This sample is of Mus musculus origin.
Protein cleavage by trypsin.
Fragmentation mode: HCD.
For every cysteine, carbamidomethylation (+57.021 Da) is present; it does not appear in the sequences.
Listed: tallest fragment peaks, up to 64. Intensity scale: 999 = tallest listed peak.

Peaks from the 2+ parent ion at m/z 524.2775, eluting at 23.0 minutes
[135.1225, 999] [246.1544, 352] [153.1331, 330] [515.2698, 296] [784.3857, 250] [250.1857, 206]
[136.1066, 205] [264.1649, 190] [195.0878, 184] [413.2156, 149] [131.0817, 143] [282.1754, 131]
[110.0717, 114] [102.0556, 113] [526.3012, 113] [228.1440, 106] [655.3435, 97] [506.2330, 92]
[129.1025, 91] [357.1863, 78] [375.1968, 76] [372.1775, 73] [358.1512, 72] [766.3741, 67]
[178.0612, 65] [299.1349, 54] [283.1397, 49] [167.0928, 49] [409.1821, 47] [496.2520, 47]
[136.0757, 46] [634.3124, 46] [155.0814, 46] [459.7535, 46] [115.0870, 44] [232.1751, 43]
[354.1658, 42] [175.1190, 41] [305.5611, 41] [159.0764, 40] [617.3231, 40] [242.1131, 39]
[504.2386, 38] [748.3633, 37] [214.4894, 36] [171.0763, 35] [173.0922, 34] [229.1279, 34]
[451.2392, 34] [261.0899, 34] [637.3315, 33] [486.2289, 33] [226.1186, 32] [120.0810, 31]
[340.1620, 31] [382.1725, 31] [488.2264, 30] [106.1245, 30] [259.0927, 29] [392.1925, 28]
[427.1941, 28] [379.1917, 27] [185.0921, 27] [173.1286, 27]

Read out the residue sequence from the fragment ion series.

The precursor has m/z 524.2775 and charge 2+, which gives a neutral mass of 1046.540 Da.

y ions in order from the C-terminus, measured from water plus a proton (19.018):
y1 153.1331: +134.1153 = K(+6.02)
y2 282.1754: +129.0423 = E
y3 413.2156: +131.0402 = M
y4 526.3012: +113.0856 = L/I
y5 655.3435: +129.0423 = E
y6 784.3857: +129.0422 = E
Remainder from the last y ion to MH+: 263.16 = residues not identified by this step

The b series goes from the N-terminus, and its starting value is a proton (1.007):
b(n) 264.1649: +263.1576 = residues not identified by this step
b(n) 766.3741: +502.2092 = residues not identified by this step
The whole peptide (MH+ - H2O) lies 263.16 above the last b ion, matching residues not identified by this step

Reading, N- to C-terminus: (263.1576 Da)EELMEK[Label:13C(6)] (unresolved stretches are given as masses). I and L are not distinguished.

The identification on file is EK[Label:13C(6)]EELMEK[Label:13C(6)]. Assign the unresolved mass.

- EK[Label:13C(6)]: calculated 263.158, observed 263.1576
The peptide's calculated mass is 1046.536 Da.

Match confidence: 99%
Labelled peaks: 102.0556 [a1+] | 135.1225 [y1-H2O+] | 136.1066 [y1-NH3+] | 153.1331 [y1+] | 246.1544 [b2-H2O+] | 259.0927 [internal EE] | 261.0899 [internal ME] | 264.1649 [b2+] | 282.1754 [y2+] | 354.1658 [internal EEL-H2O] | 372.1775 [internal EEL] | 375.1968 [b3-H2O+] | 413.2156 [y3+] | 451.2392 [y7-NH3++] | 459.7535 [y7++] | 504.2386 [b4-H2O+] | 515.2698 [parent-H2O++] | 526.3012 [y4+] | 617.3231 [b5-H2O+] | 637.3315 [y5-H2O+] | 655.3435 [y5+] | 748.3633 [b6-H2O+] | 766.3741 [b6+] | 784.3857 [y6+]